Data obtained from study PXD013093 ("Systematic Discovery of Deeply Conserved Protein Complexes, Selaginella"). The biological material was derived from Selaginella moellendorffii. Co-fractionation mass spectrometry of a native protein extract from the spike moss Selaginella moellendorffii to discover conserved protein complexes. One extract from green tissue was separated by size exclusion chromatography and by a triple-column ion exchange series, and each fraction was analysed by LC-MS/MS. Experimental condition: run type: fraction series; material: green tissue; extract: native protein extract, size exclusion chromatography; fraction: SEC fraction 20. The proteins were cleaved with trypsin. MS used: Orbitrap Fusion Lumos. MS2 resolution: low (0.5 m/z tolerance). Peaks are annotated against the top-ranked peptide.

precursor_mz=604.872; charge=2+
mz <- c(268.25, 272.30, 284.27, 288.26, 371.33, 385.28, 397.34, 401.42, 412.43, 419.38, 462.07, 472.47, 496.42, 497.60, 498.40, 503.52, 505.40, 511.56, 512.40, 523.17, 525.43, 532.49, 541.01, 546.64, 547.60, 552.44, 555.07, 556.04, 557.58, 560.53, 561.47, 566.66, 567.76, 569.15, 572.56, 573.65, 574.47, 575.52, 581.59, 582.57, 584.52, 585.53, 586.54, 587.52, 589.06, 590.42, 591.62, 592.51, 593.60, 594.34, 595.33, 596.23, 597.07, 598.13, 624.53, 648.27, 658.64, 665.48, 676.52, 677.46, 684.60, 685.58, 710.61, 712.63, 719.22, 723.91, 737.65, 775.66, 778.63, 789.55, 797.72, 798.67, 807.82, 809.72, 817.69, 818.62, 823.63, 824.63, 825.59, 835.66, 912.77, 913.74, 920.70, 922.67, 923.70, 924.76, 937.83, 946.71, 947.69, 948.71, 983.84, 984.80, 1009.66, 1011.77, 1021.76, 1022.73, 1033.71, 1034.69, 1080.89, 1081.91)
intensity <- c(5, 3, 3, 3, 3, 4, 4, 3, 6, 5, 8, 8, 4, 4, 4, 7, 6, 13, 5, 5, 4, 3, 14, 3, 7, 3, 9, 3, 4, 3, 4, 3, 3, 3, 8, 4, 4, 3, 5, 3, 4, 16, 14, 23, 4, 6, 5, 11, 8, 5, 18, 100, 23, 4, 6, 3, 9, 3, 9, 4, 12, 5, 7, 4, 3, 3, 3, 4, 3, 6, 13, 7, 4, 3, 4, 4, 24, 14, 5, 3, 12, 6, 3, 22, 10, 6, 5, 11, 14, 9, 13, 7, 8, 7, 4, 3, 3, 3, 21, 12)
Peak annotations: [(272.30, "y2"), (371.33, "y3"), (472.47, "y4"), (585.53, "y5"), (684.60, "y6"), (797.72, "y7"), (912.77, "y8"), (983.84, "y9"), (1080.89, "y10"), (541.01, "y10^2"), (412.43, "b4"), (525.43, "b5"), (624.53, "b6"), (737.65, "b7"), (937.83, "b9"), (920.70, "b9-NH3"), (596.23, "prec-H2O^2"), (685.58, "y6+i"), (798.67, "y7+i"), (913.74, "y8+i"), (984.80, "y9+i"), (1081.91, "y10+i")]
Leading candidate: KPADLVLTVPR 0.99
Mods: none | Elemental formula: C55H97N15O15 | Matched intensity: 36% | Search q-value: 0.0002 | Residues whose order the peaks leave open: P10-R11